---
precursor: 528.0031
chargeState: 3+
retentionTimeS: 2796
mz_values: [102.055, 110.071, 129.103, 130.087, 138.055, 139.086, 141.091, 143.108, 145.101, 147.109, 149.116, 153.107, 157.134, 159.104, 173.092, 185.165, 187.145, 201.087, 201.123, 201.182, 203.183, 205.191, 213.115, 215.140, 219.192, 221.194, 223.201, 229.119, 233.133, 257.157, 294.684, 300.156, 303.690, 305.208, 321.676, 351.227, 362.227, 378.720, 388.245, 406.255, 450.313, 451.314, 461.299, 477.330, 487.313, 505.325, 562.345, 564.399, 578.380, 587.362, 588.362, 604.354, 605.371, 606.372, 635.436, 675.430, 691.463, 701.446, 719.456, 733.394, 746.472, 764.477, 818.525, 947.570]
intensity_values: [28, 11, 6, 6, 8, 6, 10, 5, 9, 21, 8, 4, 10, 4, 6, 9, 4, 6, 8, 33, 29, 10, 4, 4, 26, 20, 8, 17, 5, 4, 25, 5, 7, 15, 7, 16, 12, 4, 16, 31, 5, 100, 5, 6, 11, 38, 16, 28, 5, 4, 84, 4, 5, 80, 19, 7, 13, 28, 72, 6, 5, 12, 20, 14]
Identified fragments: 451.314: y1 +K[iTRAQ8plex]; 564.399: y2 +I; 635.436: y3 +A; 764.477: y4 +E; 406.255: b1 +[iTRAQ8plex]-T; 505.325: b2 +V; 606.372: b3 +T; 719.456: b4 +L; 818.525: b5 +V; 947.570: b6 +E; 746.472: y4-H2O; 487.313: b2-H2O; 588.362: b3-H2O; 701.446: b4-H2O; 477.330: a2; 578.380: a3; 691.463: a4; 173.092: int EA-CO; 187.145: int TL-CO; 201.087: int EA; 201.123: int VT; 215.140: int TL; 229.119: int VE; 300.156: int VEA; 102.055: immonium E; 305.208: tag ion
Top candidate: [iTRAQ8plex]-TVTLVEAIK[iTRAQ8plex] [99%]
PTMs: an iTRAQ 8-plex tag on the N-terminus and an iTRAQ 8-plex tag on K9 | Molecular formula: C58[13C]14H128N16[15N]2O20 | Monoisotopic mass: 1580.9963 Da | Matched intensity: 62% | Bonds covered: 8 of 8 | Order not fixed by the main ion series: none

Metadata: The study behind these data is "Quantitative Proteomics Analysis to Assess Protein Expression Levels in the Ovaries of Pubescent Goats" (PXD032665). The sample originates from Capra hircus. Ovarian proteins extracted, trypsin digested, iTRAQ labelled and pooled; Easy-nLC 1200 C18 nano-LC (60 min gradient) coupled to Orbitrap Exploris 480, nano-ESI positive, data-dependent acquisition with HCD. Cleaved with trypsin.